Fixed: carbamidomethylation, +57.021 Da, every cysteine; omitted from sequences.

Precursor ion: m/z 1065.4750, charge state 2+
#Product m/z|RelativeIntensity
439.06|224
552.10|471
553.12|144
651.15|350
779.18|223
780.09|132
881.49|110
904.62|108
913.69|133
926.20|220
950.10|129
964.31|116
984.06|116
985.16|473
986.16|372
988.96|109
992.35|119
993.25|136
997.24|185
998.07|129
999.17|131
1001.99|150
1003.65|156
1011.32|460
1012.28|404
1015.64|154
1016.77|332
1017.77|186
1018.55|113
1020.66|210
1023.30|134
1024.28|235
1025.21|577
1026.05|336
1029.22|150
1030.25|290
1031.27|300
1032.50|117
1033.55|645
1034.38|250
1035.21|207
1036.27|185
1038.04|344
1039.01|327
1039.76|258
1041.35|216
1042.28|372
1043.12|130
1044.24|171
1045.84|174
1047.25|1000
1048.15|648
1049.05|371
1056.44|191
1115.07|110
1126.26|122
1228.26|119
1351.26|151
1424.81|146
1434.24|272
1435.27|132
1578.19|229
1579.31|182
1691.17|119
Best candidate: SDTYSTTM(ox)TEAM(ox)GAVLTYR
Certainty: almost certain, 99%
Modifications: oxidation on M8 and oxidation on M12
Elemental formula: C88H140N22O35S2
Monoisotopic mass: 2128.9293 Da
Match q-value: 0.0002
Annotated peaks:
552.10  y4
651.15  y5
439.06  y3
779.18  y7
926.20  y8
1056.44  parent-H2O^2
997.24  y9
1351.26  b12
553.12  y4 isotope
913.69  y16^2
780.09  y7 isotope
998.07  y9 isotope
1126.26  y10
964.31  y17^2

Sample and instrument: The digest was prepared with trypsin. Fragmentation by CID. The fragment scans are low resolution (about ±0.5 m/z).